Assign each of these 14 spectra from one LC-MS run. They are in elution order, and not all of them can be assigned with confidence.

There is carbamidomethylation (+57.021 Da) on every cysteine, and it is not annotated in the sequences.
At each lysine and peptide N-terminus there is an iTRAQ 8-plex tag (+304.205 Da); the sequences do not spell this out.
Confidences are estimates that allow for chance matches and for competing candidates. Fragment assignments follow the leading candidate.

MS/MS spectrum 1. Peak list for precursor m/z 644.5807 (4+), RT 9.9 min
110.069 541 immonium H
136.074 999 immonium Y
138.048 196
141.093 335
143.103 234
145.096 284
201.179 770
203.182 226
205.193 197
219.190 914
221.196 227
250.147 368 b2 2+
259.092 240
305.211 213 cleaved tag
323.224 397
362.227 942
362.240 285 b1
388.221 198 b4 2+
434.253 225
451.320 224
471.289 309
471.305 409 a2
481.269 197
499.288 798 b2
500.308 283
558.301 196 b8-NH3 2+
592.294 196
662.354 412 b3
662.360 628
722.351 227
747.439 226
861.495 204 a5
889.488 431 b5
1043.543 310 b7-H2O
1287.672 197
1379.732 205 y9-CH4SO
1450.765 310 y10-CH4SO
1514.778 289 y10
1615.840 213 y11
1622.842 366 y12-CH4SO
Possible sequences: {"GHYLNATAGTCEEM[+15.9949]IKR": "90%"}
Modifications: oxidation on M14; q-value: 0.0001; Order taken from the database: A8-R17

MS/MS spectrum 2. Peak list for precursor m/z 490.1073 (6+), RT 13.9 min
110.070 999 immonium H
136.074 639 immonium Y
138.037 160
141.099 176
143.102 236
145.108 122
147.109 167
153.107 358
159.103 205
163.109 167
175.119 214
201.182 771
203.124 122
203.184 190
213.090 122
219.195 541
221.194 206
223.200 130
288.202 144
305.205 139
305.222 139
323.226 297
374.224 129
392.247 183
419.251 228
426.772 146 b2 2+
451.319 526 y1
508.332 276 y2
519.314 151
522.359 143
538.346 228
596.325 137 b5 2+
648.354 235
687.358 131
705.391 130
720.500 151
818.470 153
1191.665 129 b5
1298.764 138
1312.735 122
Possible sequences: {"KDHSDVSNQLYANYAIGK": "60%"}

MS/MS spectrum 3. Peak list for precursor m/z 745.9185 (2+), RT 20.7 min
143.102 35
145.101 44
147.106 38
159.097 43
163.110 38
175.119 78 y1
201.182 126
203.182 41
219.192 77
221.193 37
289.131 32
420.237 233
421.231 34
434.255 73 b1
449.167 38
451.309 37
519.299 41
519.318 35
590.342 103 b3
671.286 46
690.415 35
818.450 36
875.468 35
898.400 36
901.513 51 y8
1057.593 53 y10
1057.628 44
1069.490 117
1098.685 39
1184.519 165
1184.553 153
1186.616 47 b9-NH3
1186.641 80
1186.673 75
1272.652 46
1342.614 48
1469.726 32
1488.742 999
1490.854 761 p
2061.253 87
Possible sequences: {"EGVSAEVINLR": "90%"}
Modifications: only the fixed ones; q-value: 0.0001; Order taken from the database: G2-V3, S4-L10

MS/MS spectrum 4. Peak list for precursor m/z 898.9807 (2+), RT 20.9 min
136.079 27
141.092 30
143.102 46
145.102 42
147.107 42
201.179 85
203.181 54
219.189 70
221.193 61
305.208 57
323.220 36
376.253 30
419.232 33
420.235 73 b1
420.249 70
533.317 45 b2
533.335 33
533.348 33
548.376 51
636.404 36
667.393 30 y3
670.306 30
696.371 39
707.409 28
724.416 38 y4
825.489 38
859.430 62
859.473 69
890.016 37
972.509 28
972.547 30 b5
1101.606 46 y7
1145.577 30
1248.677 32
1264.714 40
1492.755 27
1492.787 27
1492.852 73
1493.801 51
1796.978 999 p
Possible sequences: {"DIYYITGESK": "90%"}
Modifications: only the fixed ones; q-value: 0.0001; Order taken from the database: Y4-I5, E8-K10

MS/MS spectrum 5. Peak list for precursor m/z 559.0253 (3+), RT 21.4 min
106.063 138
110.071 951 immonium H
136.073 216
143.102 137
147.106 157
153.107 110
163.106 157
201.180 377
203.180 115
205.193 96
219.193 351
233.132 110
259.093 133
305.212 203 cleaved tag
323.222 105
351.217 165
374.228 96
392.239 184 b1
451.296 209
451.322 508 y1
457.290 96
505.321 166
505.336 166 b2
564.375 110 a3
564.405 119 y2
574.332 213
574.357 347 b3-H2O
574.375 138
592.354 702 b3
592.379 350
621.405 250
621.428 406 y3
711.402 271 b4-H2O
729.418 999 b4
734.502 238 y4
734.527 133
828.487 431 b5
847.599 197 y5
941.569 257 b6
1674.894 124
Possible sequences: {"SISHVIIGLK": "99%"}
Modifications: only the fixed ones; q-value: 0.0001; Order taken from the database: none

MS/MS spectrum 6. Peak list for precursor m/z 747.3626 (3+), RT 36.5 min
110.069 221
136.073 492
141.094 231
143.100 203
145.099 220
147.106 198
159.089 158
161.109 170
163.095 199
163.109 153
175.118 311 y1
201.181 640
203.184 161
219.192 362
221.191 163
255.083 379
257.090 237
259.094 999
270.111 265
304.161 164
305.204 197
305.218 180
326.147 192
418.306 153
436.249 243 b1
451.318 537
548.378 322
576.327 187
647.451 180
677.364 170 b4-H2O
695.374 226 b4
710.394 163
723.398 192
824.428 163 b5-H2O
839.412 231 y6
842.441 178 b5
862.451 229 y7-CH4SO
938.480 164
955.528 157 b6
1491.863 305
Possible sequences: {"MASTFIGNSTSIQEM[+15.9949]FR": "90%"}
Modifications: oxidation on M15; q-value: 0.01; Order taken from the database: A2-T4, G7-S11, I12-F16

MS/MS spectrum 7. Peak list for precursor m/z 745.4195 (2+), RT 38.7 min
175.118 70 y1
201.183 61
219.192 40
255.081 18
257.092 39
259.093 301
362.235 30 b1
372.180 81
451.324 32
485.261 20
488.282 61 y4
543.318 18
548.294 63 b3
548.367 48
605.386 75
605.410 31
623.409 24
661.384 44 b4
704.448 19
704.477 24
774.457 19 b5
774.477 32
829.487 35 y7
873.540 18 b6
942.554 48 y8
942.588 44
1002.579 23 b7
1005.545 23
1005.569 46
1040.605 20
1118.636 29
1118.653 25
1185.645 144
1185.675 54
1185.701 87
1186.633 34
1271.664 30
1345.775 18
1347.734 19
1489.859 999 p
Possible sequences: {"GADILVEALER": "90%"}
Modifications: only the fixed ones; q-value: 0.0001; Order taken from the database: A2-D3, A8-E10

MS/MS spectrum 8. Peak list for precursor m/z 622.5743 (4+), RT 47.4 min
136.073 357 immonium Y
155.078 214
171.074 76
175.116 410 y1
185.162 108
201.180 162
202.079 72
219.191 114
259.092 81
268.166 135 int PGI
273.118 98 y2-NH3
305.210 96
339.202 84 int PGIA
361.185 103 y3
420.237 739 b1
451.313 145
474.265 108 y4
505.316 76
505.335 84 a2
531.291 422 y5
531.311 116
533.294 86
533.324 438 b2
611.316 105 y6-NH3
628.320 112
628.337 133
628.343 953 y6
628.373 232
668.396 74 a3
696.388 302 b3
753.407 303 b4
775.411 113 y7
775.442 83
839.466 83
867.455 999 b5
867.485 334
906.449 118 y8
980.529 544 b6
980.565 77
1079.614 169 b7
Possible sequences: {"DLYGNIVLSGGSTMFPGIADR": "99%"}
Modifications: only the fixed ones; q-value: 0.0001; Order taken from the database: L8-T13, A19-D20

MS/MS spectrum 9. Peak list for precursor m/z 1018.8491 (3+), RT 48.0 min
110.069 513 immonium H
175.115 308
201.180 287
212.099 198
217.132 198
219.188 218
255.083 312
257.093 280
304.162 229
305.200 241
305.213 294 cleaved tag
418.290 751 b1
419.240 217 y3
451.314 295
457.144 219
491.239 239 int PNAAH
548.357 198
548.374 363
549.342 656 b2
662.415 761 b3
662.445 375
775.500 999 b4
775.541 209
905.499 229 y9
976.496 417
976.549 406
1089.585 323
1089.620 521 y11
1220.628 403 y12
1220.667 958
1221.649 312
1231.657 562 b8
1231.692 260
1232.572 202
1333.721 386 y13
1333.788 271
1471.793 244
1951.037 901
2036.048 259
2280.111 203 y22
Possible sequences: {"IMLLPEDDPNAAHIMIATGTGVAPFR": "90%"}
Modifications: only the fixed ones; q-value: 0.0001; Order taken from the database: P5-D8, P9-H13, I16-A17, T18-A23, P24-R26

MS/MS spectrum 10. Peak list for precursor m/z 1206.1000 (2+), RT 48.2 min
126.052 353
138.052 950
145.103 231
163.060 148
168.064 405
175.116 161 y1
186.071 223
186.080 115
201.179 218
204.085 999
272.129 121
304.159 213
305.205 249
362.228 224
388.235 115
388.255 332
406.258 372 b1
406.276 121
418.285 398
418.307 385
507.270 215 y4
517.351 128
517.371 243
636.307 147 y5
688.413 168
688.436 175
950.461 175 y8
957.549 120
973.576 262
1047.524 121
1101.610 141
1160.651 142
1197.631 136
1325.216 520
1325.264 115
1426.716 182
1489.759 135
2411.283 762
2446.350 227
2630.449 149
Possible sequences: {"TPANQGIFSIQSQVENAFR": "90%"}
Modifications: only the fixed ones; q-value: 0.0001; Order taken from the database: P2-Q11, S12-V14, N16-F18

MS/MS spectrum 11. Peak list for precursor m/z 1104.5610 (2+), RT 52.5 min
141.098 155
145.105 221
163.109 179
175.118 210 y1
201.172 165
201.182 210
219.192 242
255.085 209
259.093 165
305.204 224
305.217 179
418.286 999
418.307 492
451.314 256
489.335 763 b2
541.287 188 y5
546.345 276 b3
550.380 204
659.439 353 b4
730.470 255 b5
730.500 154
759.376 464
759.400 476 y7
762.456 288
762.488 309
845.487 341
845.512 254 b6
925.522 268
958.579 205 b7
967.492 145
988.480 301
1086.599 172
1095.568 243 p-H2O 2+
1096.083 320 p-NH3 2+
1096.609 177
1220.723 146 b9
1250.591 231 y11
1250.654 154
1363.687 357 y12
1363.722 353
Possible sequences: {"LAGLADLYVNDAFGTAHR": "99%"}
Modifications: only the fixed ones; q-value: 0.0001; Order taken from the database: L1-A2, Y8-V9, N10-D11, A12-F13, G14-H17

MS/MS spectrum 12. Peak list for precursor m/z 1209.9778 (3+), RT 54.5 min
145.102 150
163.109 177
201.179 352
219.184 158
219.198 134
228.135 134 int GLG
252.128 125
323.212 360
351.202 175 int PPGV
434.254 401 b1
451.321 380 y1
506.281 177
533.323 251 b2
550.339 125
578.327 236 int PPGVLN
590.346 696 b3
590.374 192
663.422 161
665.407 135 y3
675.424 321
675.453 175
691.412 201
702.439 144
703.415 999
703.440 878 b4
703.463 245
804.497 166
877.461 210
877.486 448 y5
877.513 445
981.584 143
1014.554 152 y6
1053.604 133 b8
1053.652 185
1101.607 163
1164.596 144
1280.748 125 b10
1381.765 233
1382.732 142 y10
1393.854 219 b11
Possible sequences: {"EVGLPPGVLNILTGLGPDAGAPLASHPDVDK": "90%"}
Modifications: only the fixed ones; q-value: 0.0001; Order taken from the database: P5-V8, L9-N10, L12-A21, P22-S25, P27-D28, V29-D30

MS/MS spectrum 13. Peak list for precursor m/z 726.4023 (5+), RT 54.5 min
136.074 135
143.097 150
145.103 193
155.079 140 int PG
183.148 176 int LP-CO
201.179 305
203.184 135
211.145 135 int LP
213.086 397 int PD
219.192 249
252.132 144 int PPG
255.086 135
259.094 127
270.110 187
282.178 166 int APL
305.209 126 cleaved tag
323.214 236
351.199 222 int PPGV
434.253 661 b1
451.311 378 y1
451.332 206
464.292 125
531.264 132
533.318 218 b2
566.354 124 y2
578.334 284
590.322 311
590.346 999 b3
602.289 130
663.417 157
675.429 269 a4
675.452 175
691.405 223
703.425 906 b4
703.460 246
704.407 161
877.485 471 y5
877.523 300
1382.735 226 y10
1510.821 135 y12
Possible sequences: {"EVGLPPGVLNILTGLGPDAGAPLASHPDVDK": "90%"}
Modifications: only the fixed ones; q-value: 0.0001; Order taken from the database: P5-A19, G20-A21, P22-H26, P27-V29

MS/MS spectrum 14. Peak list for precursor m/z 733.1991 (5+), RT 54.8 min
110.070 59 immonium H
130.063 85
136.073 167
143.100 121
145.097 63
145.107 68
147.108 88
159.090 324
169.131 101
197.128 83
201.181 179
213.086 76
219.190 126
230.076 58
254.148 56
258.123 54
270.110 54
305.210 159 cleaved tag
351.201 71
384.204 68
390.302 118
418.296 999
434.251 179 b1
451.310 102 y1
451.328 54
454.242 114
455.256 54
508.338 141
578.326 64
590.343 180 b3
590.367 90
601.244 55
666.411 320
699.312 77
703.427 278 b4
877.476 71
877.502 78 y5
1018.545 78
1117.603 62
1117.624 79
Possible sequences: {"EVGLPPGVLNILTGFGPDAGAPLASHPDVDK": "60%"}

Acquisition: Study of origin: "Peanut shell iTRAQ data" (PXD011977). This one is from Arachis hypogaea. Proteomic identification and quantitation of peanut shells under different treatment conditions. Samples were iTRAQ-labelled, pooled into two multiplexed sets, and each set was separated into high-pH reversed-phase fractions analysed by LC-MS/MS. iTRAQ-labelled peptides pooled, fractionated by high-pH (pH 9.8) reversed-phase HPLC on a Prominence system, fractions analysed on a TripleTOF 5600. Sample details: run type: fraction series; material: shell; extract: high-pH reversed-phase peptide fraction; itraq channels: mixed treatment conditions. Digestion: trypsin. Acquired on TripleTOF 5600.